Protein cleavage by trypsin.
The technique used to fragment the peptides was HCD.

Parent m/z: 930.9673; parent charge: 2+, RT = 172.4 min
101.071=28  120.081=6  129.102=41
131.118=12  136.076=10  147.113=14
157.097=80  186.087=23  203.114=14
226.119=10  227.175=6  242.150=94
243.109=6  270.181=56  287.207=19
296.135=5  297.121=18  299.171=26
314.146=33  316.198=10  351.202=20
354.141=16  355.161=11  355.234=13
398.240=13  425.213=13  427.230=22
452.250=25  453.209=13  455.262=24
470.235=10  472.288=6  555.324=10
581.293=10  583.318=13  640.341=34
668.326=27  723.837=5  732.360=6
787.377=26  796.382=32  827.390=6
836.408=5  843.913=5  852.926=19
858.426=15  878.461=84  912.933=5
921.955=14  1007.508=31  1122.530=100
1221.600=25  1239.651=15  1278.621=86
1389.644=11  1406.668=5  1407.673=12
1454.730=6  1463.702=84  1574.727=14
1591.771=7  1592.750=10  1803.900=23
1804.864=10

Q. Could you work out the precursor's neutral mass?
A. 1859.920 Da, from (m/z − 1.00728) × 2.

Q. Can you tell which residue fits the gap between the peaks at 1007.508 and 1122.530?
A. The difference is 115.022, which corresponds to aspartate (D), residue mass 115.027.

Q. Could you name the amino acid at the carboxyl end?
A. Lysine, i.e. K.

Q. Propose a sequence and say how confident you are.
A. [Carbamyl]-IIQGQGVDEPLSETGFK (very high, 99%)

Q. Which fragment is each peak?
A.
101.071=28[immonium Q]  120.081=6[immonium F]  129.102=41[a1]
131.118=12[n/a]  136.076=10[n/a]  147.113=14[y1]
157.097=80[b1]  186.087=23[int. QG]  203.114=14[n/a]
226.119=10[n/a]  227.175=6[n/a]  242.150=94[int. IQ]
243.109=6[int. GQG]  270.181=56[b2]  287.207=19[n/a]
296.135=5[n/a]  297.121=18[n/a]  299.171=26[int. IQG]
314.146=33[int. QGQ]  316.198=10[n/a]  351.202=20[y3]
354.141=16[n/a]  355.161=11[n/a]  355.234=13[n/a]
398.240=13[b3]  425.213=13[n/a]  427.230=22[int. IQGQ]
452.250=25[y4]  453.209=13[n/a]  455.262=24[b4]
470.235=10[n/a]  472.288=6[n/a]  555.324=10[a5]
581.293=10[y5]  583.318=13[b5]  640.341=34[b6]
668.326=27[y6]  723.837=5[y14-NH3++]  732.360=6[y14++]
787.377=26[y15-H2O++]  796.382=32[y15++]  827.390=6[n/a]
836.408=5[n/a]  843.913=5[y16-H2O++]  852.926=19[y16++]
858.426=15[n/a]  878.461=84[y8]  912.933=5[n/a]
921.955=14[n/a]  1007.508=31[y9]  1122.530=100[y10]
1221.600=25[y11]  1239.651=15[n/a]  1278.621=86[y12]
1389.644=11[y13-NH3]  1406.668=5[y13]  1407.673=12[n/a]
1454.730=6[n/a]  1463.702=84[y14]  1574.727=14[y15-NH3]
1591.771=7[y15]  1592.750=10[n/a]  1803.900=23[n/a]
1804.864=10[n/a]

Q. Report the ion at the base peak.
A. The ion y10 gives the peak at m/z 1122.530; it corresponds to the last 10 residues (DEPLSETGFK), charge 1+.

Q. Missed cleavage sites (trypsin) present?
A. Missed sites: 0.

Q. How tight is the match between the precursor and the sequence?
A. The expected m/z is 930.9705, making the error -3.5 ppm.